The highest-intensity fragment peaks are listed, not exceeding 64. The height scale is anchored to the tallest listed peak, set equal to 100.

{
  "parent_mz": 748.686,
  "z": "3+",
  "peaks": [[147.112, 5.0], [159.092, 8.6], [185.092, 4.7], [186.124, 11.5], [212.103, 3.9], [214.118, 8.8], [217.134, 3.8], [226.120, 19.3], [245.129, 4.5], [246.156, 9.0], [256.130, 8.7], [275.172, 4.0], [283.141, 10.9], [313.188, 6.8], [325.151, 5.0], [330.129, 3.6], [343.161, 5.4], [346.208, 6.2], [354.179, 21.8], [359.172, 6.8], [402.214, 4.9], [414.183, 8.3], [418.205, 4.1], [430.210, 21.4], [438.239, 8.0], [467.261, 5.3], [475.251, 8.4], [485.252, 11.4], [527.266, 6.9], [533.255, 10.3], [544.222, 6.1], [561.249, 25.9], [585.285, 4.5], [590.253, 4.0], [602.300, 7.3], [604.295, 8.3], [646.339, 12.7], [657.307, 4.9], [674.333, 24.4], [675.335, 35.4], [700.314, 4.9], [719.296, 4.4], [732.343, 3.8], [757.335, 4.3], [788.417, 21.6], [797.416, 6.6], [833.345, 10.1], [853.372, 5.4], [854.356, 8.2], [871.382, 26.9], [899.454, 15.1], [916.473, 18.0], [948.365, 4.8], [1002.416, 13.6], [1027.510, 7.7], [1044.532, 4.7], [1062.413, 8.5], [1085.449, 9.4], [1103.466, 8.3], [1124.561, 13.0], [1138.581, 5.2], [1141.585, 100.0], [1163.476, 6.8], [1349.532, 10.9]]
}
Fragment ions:
y1 +K 147.112
y2 +Q 275.172
y3 +A 346.208
y4 +E 475.251
y5 +E 604.295
y6 +A 675.335
y7 +I 788.417
y8 +Q 916.473
y9 +Q 1044.532
y10 +P 1141.585
b2 +SP 185.092
b3 +A 256.130
b4 +S 343.161
b6 +IE 585.285
b7 +D 700.314
b8 +G 757.335
b9 +N 871.382
b10 +M 1002.416
b11 +T 1103.466
y8-NH3 899.454
y9-NH3 1027.510
y10-NH3 1124.561
b4-H2O 325.151
b5-H2O 438.239
b9-H2O 853.372
b9-NH3 854.356
b11-H2O 1085.449
int(PQ) 226.120
int(QIA) 313.188
int(AEE) 330.129
int(PQQ) 354.179
int(PQQI) 467.261
Peptide candidates:
  SPASIEDGNMTPQQIAEEAQK	99%
Modified residues: none
Chemical formula: C92H150N26O37S
Calculated monoisotopic mass: 2243.0376 Da
Intensity explained: 60%
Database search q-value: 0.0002
From protein: Disks large-associated protein 5 (LOC113498094, A0A7E5VZM5)
Location: 312-332
Measured neutral mass: 2243.036 Da
Residues the ladder does not order: S1-P2, I5-E6

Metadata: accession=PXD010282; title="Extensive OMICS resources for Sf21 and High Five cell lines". The study's record names Spodoptera frugiperda and Trichoplusia ni. Recorded for this sample: strain: High Five; material: cells; extract: tryptic peptides, high pH reversed-phase prefractionated; method: MaxQuant Andromeda peak list, HCD FTMS. The enzyme used for digestion was trypsin. The peak lists were processed by MaxQuant, which moves fragments of known charge to their 1+ m/z.